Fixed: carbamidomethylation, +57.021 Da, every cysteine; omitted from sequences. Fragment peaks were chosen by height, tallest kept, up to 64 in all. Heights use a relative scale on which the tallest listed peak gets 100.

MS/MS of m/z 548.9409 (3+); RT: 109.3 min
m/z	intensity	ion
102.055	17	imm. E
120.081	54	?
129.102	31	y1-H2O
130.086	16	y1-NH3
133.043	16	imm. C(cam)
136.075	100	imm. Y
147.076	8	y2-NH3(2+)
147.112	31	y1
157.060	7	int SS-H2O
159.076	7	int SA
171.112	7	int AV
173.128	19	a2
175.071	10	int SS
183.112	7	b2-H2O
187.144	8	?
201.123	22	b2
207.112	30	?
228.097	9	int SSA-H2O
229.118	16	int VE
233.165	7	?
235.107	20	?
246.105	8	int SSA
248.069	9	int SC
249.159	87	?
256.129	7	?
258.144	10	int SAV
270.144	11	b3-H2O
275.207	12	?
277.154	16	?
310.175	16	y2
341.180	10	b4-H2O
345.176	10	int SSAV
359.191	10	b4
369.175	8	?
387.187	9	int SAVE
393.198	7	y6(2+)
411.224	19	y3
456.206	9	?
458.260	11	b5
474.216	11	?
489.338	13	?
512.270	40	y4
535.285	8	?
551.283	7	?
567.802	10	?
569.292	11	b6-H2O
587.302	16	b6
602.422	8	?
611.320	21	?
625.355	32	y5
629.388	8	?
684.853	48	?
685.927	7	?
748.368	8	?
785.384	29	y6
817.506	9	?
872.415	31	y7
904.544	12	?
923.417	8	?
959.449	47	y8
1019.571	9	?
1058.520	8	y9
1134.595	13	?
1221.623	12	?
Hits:
1. LSSAVEVSSCITTYK: 0.99
Mods: only the fixed ones
Formula: C70H117N17O26S
Cleavages seen: 12 of 14
Source protein: Isoform 6 of Disks large-associated protein 1 (DLGAP1, O14490-6)
Protein's organism: Homo sapiens
Neutral mass: 1643.801 Da
Order not shown by the fragments: L1-S2, S3-A4

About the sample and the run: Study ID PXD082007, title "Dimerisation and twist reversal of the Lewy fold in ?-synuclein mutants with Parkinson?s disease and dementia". Derived from Homo sapiens. Protein digestion was performed with trypsin. The experiment used HCD for fragmentation.